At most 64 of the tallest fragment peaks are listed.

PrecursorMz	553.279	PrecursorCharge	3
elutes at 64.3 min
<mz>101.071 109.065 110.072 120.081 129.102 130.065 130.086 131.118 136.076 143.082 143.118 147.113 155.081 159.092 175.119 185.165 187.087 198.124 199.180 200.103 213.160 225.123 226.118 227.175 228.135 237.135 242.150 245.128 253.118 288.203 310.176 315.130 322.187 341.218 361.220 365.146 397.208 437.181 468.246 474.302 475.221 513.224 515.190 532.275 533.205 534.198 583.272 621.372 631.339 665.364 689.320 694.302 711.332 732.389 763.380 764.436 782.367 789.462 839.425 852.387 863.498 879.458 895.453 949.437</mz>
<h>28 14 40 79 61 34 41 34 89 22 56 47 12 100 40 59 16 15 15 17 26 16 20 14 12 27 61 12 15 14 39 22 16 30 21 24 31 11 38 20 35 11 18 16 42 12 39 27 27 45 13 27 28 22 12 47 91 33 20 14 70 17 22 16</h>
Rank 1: VLNSYWIAQDASYK, probability 0.99
Modifications: none
Elemental formula: C77H112N18O23
Calculated monoisotopic mass: 1656.8148 Da
Share of listed intensity explained: 42%
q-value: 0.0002
Species: Drosophila melanogaster
Measured neutral mass: 1656.815 Da
Residues the ladder does not order: V1-L2, N3-W6
Labelled peaks: 101.071: immonium Q, 129.102: y1-H2O+, 130.086: y1-NH3+, 136.076: immonium Y, 147.113: y1+, 159.092: immonium W, 185.165: a2+, 213.160: b2+, 310.176: y2+, 315.130: AQD internal, 365.146: NSY internal, 397.208: y3+, 437.181: SYW internal, 468.246: y4+, 583.272: y5+, 694.302: y6-NH3+, 711.332: y6+, 763.380: b6+, 782.367: y7+, 895.453: y8+

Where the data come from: Organism(s): Drosophila melanogaster. The protein sample was treated with trypsin for digestion. The measurements used Q Exactive as the mass spectrometer and HCD for fragmentation.